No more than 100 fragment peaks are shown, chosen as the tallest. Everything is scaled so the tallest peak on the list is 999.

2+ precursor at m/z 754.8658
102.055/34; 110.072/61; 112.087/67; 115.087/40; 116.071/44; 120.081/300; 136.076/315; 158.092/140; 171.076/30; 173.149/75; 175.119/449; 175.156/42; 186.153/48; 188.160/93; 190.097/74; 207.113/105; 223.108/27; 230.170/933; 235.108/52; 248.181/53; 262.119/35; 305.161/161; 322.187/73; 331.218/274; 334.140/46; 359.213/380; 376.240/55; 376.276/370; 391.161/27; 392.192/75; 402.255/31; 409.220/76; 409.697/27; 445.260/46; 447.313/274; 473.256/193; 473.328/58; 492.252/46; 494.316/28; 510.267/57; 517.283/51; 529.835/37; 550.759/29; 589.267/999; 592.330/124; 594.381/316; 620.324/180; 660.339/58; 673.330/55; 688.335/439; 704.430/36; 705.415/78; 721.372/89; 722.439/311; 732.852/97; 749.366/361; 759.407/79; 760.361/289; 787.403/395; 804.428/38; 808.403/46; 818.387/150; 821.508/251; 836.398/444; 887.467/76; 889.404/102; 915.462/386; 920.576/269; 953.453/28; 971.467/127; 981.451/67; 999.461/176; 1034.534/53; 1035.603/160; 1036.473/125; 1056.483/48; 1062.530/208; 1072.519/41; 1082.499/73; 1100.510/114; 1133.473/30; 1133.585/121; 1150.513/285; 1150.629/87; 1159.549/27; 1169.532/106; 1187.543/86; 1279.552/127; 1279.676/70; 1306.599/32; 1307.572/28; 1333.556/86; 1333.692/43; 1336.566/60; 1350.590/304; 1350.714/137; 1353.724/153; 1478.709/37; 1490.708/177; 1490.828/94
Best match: [TMT6plex]-ENFESYTSFR [very strong, 99%]
Modified residues: a TMT 6/10/11-plex tag on the N-terminus | Molecular formula: C65[13C]4H98N15[15N]O22 | Calculated monoisotopic mass: 1507.7146 Da | Precursor mass error: +1.6 ppm | Matched intensity: 47% | Bond coverage: 9 of 9 | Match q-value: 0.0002
Ions assigned: 175.12 (y_1) | 322.19 (y_2) | 409.22 (y_3) | 510.27 (y_4) | 673.33 (y_5) | 760.36 (y_6) | 889.40 (y_7) | 1036.47 (y_8) | 1150.51 (y_9) | 359.21 (b_1) | 473.26 (b_2) | 620.32 (b_3) | 749.37 (b_4) | 836.40 (b_5) | 999.46 (b_6) | 1100.51 (b_7) | 1187.54 (b_8) | 158.09 (y_1-NH3) | 305.16 (y_2-NH3) | 392.19 (y_3-NH3) | 492.25 (y_4-H2O) | 818.39 (b_5-H2O) | 981.45 (b_6-H2O) | 1082.50 (b_7-H2O) | 1169.53 (b_8-H2O) | 331.22 (a_1) | 445.26 (a_2) | 592.33 (a_3) | 721.37 (a_4) | 808.40 (a_5) | 971.47 (a_6) | 1072.52 (a_7) | 1159.55 (a_8) | 391.16 (internal NFE) | 102.06 (imm. E) | 112.09 (imm. R-NH3) | 120.08 (imm. F) | 136.08 (imm. Y) | 230.17 (tag ion)

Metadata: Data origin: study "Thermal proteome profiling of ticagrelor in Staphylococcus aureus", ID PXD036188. Sample from Staphylococcus aureus. Recorded for this sample: tmt mix: ticagrelor doses and temperatures (2D thermal proteome profiling). Digestion: trypsin. Measurements were performed with Q Exactive as the instrument.